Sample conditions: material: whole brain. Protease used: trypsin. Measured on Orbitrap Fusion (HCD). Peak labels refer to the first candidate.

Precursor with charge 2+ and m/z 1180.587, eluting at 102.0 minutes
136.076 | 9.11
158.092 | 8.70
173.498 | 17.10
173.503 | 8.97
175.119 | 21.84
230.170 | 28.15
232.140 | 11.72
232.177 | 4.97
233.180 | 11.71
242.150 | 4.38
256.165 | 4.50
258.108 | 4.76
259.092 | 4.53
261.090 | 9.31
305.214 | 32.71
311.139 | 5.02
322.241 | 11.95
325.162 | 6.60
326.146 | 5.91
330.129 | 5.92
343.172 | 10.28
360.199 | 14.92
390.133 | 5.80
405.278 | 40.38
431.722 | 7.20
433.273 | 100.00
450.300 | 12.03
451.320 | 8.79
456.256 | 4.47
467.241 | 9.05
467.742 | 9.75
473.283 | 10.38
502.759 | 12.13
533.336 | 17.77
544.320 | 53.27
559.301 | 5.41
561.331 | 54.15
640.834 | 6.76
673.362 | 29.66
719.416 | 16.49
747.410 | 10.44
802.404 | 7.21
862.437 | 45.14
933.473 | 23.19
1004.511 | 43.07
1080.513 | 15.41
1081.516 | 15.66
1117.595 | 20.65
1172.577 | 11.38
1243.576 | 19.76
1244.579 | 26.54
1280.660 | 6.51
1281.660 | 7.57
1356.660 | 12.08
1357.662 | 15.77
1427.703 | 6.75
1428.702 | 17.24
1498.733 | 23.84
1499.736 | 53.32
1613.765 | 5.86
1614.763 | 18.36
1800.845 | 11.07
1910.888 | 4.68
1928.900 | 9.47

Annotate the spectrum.
175.119: y1 +R
232.140: y2 +G
360.199: y3 +Q
473.283: y4 +L
544.320: y5 +A
673.362: y6 +E
802.404: y7 +E
1080.513: y9 +FM
1243.576: y10 +Y
1356.660: y11 +I
1498.733: y13 +AA
1613.765: y14 +D
433.273: b1 +[TMTpro]-Q
561.331: b2 +Q
747.410: b3 +W
862.437: b4 +D
933.473: b5 +A
1004.511: b6 +A
1117.595: b7 +I
1280.660: b8 +Y
158.092: y1-NH3
343.172: y3-NH3
456.256: y4-NH3
1910.888: y16-NH3
405.278: a1
533.336: a2
719.416: a3
242.150: internal LQ
256.165: internal AAI
258.108: internal DAA
259.092: internal EE
261.090: internal ME
311.139: internal YF
330.129: internal EEA
390.133: internal MEE
136.076: imm. Y
305.214: intact tag
1081.516: y9 isotope
1244.579: y10 isotope
1281.660: b8 isotope
1357.662: y11 isotope

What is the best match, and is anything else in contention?
[TMTpro]-QQWDAAIYFMEEALQGR [0.99]

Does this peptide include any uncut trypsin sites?
None.

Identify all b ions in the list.
b1, b2, b3, b4, b5, b6, b7 and b8.

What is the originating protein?
Dynamin-like GTPase OPA1, mitochondrial (Opa1, Q2TA68), residues 739 to 755.

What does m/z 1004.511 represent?
At m/z 1004.511: b6, corresponding to the first 6 residues (QQWDAA), charge 1+.